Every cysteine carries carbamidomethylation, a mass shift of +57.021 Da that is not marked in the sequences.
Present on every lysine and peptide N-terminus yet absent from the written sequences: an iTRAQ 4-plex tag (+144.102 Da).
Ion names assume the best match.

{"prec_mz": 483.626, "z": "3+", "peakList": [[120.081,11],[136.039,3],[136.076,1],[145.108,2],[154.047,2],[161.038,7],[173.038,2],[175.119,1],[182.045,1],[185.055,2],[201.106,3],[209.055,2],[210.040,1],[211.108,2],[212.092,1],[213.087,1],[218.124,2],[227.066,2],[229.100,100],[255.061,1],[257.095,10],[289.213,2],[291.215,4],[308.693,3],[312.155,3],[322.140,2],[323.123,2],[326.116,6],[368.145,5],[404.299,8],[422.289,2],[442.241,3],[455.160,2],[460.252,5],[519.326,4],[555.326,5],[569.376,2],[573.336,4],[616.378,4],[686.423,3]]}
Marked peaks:
- y1 +K, 291.22
- y2 +L, 404.30
- y3 +D, 519.33
- y4 +P, 616.38
- y4^2, 308.69
- b3 +VES, 460.25
- b4 +I, 573.34
- b5 +L, 686.42
- b3-H2O, 442.24
- b4-H2O, 555.33
- Imm-F, 120.08
- intact tag, 145.11
Matches: {"VESILFPDLK": "99%"}
PTMs: only the fixed ones
Calculated mass: 1447.8530 Da
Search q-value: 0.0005
From protein: Dynein axonemal heavy chain 3 (Dnah3, Q8BW94)
Residues: 526-535
Protein's organism: Mus musculus
Residues the ladder does not order: V1-S3

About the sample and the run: Sample organism: Mus musculus. Conditions of this sample: material: sperm; itraq mix: Cmtm4 knockout and wild type. The protease here was trypsin. Instrument used: Q Exactive.